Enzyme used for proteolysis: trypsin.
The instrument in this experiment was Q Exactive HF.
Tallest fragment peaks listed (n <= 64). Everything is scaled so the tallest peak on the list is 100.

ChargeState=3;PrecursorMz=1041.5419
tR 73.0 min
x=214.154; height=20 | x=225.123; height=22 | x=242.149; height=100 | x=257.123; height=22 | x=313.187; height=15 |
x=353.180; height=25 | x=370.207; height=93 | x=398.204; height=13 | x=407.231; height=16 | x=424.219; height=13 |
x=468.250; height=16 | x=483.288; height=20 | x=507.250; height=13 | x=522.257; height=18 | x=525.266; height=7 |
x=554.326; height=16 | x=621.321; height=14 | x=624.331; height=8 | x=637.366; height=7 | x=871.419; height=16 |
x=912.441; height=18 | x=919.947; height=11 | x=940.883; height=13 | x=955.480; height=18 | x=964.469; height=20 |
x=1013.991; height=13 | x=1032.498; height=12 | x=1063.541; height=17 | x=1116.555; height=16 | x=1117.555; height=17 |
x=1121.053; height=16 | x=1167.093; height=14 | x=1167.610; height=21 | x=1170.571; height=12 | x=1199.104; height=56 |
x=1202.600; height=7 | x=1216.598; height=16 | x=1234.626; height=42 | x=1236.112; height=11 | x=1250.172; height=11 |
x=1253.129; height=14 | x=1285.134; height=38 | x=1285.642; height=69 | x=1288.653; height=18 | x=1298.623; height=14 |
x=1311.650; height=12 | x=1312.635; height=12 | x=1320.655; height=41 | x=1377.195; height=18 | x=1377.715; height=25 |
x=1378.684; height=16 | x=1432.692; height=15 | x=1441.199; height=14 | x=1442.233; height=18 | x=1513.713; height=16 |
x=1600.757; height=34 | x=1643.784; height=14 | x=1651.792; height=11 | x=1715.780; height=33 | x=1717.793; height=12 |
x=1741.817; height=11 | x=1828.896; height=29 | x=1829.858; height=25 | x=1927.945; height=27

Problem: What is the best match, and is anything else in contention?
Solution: LQQLATAGVDVVVLDSSQGNSKYQVDM(+15.99)IK
Posterior probability: 99%

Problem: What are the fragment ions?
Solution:
214.154,a2
225.123,b2-NH3
242.149,b2
257.123,int(QQ)
313.187,int(QLA)
353.180,b3-NH3
370.207,b3
407.231,y3
483.288,b4
507.250,int(SKYQ)
522.257,y4
554.326,b5
621.321,y5
637.366,b6-H2O
912.441,y7
955.480,y17-H2O^2
964.469,y17^2
1013.991,y18^2
1063.541,y19^2
1121.053,y20^2
1167.093,y22-CH4SO^2
1170.571,y21^2
1199.104,y22^2
1234.626,y23^2
1285.134,y24^2
1285.642,y24^2 isotope
1288.653,y25-CH4SO^2
1298.623,y11
1311.650,y25-H2O^2
1320.655,y25^2
1377.195,y26^2
1432.692,y27-NH3^2
1441.199,y27^2
1513.713,y13
1600.757,y14
1651.792,y15-CH4SO
1715.780,y15
1828.896,y16
1927.945,y17

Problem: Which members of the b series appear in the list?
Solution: b2, b3, b4 and b5.

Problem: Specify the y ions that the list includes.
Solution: y3, y4, y5, y7, y11, y13, y14, y15, y16, y17, y18, y19, y20, y21, y22, y23, y24, y25, y26 and y27.

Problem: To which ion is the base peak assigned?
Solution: m/z 242.149 is b2: the first 2 residues (LQ), charge 1+.